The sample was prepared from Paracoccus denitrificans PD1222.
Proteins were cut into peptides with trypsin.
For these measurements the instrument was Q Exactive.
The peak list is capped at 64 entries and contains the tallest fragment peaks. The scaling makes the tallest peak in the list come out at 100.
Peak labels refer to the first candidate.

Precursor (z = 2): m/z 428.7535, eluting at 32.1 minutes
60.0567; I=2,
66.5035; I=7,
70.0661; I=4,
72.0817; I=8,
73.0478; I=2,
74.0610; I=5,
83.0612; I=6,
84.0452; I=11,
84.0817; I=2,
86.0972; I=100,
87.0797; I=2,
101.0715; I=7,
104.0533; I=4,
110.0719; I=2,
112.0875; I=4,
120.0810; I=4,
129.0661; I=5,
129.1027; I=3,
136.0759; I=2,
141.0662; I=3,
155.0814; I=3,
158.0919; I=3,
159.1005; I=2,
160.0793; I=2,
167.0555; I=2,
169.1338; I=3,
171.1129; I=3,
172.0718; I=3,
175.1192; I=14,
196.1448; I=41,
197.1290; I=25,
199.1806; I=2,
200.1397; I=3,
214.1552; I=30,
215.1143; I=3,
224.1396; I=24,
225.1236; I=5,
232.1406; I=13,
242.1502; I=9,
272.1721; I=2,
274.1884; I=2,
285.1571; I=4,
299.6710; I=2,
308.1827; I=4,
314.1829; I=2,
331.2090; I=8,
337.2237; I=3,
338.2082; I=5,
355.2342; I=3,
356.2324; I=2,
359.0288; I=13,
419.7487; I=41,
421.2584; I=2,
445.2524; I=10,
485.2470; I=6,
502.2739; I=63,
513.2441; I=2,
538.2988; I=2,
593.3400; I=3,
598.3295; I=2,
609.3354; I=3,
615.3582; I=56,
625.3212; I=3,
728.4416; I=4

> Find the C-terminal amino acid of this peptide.
Arginine (R).

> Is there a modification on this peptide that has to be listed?
None.

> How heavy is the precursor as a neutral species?
That works out to 855.492 Da: (m/z − 1.00728) × 2.

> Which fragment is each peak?
175.12 y1, 232.14 y2, 331.21 y3, 445.25 y4, 502.27 y5, 615.36 y6, 308.18 y6++, 728.44 y7, 242.15 b2, 355.23 b3, 158.09 y1-NH3, 215.11 y2-NH3, 314.18 y3-NH3, 485.25 y5-NH3, 598.33 y6-NH3, 299.67 y6-NH3++, 224.14 b2-H2O, 225.12 b2-NH3, 337.22 b3-H2O, 338.21 b3-NH3, 101.07 a1, 214.16 a2, 419.75 precursor-H2O++, 171.11 LG internal, 172.07 GN internal, 285.16 LGN internal, 72.08 immonium V, 84.05 immonium Q-NH3, 86.10 immonium L/I, 112.09 immonium R-NH3

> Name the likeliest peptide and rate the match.
QLLGNVGR, very high, 99%

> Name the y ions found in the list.
y1, y2, y3, y4, y5, y6 and y7.